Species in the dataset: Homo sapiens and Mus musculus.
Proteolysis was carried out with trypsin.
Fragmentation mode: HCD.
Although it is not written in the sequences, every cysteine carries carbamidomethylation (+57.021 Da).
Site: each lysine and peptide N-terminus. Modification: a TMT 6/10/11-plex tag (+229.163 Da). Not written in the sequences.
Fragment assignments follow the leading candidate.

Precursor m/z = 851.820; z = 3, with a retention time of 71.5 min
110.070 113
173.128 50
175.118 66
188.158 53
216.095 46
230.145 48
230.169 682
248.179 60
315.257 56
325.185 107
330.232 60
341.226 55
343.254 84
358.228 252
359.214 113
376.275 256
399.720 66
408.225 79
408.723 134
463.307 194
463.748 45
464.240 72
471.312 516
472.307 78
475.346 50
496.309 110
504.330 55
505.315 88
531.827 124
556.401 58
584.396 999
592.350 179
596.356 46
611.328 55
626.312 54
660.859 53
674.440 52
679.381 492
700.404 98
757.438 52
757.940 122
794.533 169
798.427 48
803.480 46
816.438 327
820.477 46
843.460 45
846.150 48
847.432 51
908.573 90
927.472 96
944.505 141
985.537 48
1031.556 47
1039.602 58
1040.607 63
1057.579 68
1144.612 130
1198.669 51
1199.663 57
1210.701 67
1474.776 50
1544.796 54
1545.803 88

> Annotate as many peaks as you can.
376.28 [y1], 463.31 [y2], 592.35 [y3], 679.38 [y4], 816.44 [y5], 408.72 [y5^2+], 944.51 [y6], 1057.58 [y7], 1144.61 [y8], 1544.80 [y12], 358.23 [b1], 471.31 [b2], 584.40 [b3], 794.53 [b5], 908.57 [b6], 798.43 [y5-H2O], 399.72 [y5-H2O^2+], 927.47 [y6-NH3], 463.75 [y6-H2O^2+], 464.24 [y6-NH3^2+], 330.23 [a1], 556.40 [a3], 216.10 [NT internal], 325.19 [PLN internal], 626.31 [PLNTAE internal], 110.07 [immonium H], 230.17 [cleaved tag], 1545.80 [y12 13C]

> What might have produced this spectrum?
QLIPLNTAESLSLQHSESK, probability 90%

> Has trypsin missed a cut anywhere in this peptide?
No.

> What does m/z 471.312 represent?
m/z 471.312 is assigned as b2, that is, the first 2 residues (QL), charge 1+.

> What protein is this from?
Bromodomain adjacent to zinc finger domain protein 1A (Baz1a, O88379, Mus musculus), residues 1386 to 1404.

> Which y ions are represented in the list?
y1, y2, y3, y4, y5, y6, y7, y8 and y12.